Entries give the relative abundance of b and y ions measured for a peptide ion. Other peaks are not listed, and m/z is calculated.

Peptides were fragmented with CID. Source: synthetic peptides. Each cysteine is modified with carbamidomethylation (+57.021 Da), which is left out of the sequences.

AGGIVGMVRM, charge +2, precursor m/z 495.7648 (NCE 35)
150.0583/2 (y1+)
186.0873/3 (b3+)
299.1714/29 (b4+)
306.1594/11 (y2+)
398.2398/38 (b5+)
403.2248/1 (y7++)
405.2278/14 (y3+)
421.2393/36 (b9++)
431.7355/4 (y8++)
455.2613/7 (b6+)
460.2462/2 (y9++)
536.2683/12 (y4+)
586.3018/8 (b7+)
593.2898/100 (y5+)
685.3702/9 (b8+)
692.3582/81 (y6+)
805.4423/2 (y7+)
841.4713/11 (b9+)
862.4637/2 (y8+)

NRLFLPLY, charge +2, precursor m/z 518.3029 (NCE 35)
182.0812/13 (y1+)
271.1513/2 (b2+)
371.2239/21 (b6++)
384.2354/2 (b3+)
392.2180/91 (y3+)
427.7660/26 (b7++)
461.2815/1 (y7++)
505.3021/18 (y4+)
531.3038/19 (b4+)
644.3879/100 (b5+)
652.3705/1 (y5+)
765.4545/2 (y6+)
854.5247/37 (b7+)

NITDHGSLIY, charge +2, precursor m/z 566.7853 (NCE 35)
182.0812/18 (y1+)
228.1343/6 (b2+)
295.1652/12 (y2+)
402.6980/2 (y7++)
408.2493/3 (y3+)
419.7063/8 (b8++)
444.2089/3 (b4+)
453.2218/11 (y8++)
476.2484/47 (b9++)
495.2813/4 (y4+)
509.7638/3 (y9++)
552.3028/3 (y5+)
725.3213/9 (b7+)
804.3887/3 (y7+)
838.4053/50 (b8+)
905.4363/35 (y8+)
951.4894/100 (b9+)

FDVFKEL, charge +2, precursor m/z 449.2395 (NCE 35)
132.1019/2 (y1+)
261.1445/3 (y2+)
263.1026/62 (b2+)
318.1918/5 (y5++)
362.1711/23 (b3+)
375.7053/3 (y6++)
383.6921/3 (b6++)
389.2395/12 (y3+)
509.2395/4 (b4+)
536.3079/60 (y4+)
635.3763/100 (y5+)
637.3344/4 (b5+)
750.4033/14 (y6+)
766.3770/13 (b6+)

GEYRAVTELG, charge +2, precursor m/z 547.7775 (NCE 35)
189.1234/4 (y2+)
419.2137/7 (y4+)
453.7194/11 (b8++)
506.2358/2 (b4+)
510.2614/100 (b9++)
519.2667/1 (y9++)
676.3413/14 (b6+)
777.3890/5 (b7+)
906.4316/18 (b8+)
908.4836/1 (y8+)

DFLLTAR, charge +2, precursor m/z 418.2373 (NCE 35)
175.1190/4 (y1+)
246.1561/12 (y2+)
263.1026/47 (b2+)
287.1896/3 (y5++)
347.2037/66 (y3+)
360.7238/3 (y6++)
376.1867/44 (b3+)
460.2878/100 (y4+)
489.2708/33 (b4+)
573.3719/96 (y5+)
590.3184/7 (b5+)
661.3555/1 (b6+)

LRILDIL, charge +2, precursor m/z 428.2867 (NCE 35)
132.1019/17 (y1+)
245.1860/8 (y2+)
270.1924/5 (b2+)
360.2129/8 (y3+)
362.7394/21 (b6++)
383.2765/1 (b3+)
496.3606/20 (b4+)
586.3810/6 (y5+)
611.3875/18 (b5+)
724.4716/100 (b6+)